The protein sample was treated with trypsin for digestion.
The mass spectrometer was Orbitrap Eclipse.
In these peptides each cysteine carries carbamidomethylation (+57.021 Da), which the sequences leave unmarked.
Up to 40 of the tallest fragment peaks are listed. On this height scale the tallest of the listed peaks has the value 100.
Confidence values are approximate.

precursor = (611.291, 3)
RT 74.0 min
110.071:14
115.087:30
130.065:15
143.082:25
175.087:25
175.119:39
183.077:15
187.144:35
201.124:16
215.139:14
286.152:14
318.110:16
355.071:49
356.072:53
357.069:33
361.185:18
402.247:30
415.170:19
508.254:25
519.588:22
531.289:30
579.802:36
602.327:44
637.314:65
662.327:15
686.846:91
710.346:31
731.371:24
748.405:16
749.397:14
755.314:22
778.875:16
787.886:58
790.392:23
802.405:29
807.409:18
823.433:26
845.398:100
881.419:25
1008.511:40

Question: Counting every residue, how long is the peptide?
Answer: Number of residues: 16.

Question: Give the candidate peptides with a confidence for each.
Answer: AADW[Oxidation]VDRAEAEAEVQR
P(correct): 90%

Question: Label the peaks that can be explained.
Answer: 115.087 a(2) | 143.082 b(2) | 175.119 y(1) | 286.152 y(2)-NH3 | 318.110 internal DW[Oxidation] | 402.247 y(3) | 531.289 y(4) | 579.802 y(10)++ | 602.327 y(5) | 637.314 y(11)++ | 686.846 y(12)++ | 731.371 y(6) | 778.875 y(13)-H2O++ | 787.886 y(13)++ | 802.405 y(7) | 845.398 y(14)++

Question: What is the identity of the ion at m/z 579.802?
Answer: m/z 579.802 is labelled y(10)++, which refers to the last 10 residues (RAEAEAEVQR), charge 2+.